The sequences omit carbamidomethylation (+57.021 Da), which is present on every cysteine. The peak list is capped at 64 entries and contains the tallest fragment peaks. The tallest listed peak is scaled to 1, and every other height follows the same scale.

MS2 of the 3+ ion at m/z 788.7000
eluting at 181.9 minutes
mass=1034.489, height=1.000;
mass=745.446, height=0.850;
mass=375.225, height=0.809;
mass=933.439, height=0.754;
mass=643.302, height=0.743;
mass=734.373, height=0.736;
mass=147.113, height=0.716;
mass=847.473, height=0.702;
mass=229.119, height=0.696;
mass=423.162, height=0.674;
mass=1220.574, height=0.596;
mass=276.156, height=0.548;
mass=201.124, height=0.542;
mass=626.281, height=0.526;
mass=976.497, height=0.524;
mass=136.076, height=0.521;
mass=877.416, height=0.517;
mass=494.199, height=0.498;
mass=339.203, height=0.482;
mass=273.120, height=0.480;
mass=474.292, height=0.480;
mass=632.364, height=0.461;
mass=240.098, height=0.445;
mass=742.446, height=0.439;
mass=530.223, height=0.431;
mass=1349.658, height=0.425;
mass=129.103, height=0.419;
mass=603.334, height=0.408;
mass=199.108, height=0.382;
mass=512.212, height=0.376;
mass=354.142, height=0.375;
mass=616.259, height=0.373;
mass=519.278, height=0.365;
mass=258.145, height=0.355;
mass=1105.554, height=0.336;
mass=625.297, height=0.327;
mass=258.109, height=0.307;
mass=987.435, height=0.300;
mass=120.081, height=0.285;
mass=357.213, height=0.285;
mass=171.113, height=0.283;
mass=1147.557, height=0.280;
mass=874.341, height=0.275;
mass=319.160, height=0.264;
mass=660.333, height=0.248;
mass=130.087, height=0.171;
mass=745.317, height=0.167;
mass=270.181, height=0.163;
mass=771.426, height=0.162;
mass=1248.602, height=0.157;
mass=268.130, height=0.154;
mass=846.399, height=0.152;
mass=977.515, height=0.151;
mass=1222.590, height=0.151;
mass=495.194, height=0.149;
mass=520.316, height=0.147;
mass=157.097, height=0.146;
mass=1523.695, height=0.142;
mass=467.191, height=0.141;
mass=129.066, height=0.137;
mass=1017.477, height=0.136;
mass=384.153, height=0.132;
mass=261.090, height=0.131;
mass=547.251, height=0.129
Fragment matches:
y3: 375.225
b6: 643.302
y6: 734.373
y1: 147.113
y7: 847.473
y10: 1220.574
y2: 276.156
b6-NH3: 626.281
y8: 976.497
int. NSA: 273.120
y4: 474.292
b2-H2O: 240.098
b5: 530.223
y1-H2O: 129.103
y5: 603.334
int. PT: 199.108
b5-H2O: 512.212
b3-H2O: 354.142
y2-H2O: 258.145
y9: 1105.554
b6-H2O: 625.297
b2: 258.109
y3-H2O: 357.213
int. PT-CO: 171.113
y1-NH3: 130.087
y13: 1523.695
int. ME: 261.090
Peptide: EQNSALPTSSQ(deam)DEELMEVVEK - 85%; alternatively EQNSALPTSSQDEELMEVVEK at M+1 - 15%
Deamidation and a 13C precursor both add about 1 Da.
PTMs: deamidation on Q11; Chemical formula: C97H158N24O42S; Theoretical neutral mass: 2363.0686 Da; Precursor error: +4.0 ppm; Intensity explained: 49%; Cleavages seen: 14 of 20; From protein: Serine/arginine repetitive matrix protein 2 (SRRM2, Q9UQ35); Residues: 1224-1244; Species: Homo sapiens; Measured neutral mass: 2363.078 Da; Order taken from the database: E1-Q2, N3-A5, P7-T8, S9-Q11
Likely interfering peptide: VETTLTSWLDNNGK (2+, m/z 789.40): b2 229.119, y5 547.251, y6 660.333, y8 933.439, y9 1034.489

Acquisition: Organism: Homo sapiens. Sample conditions: strain: HEK293T; material: cells; method: Q Exactive, data-dependent MS/MS. Proteolysis: trypsin. Ions fragmented via HCD.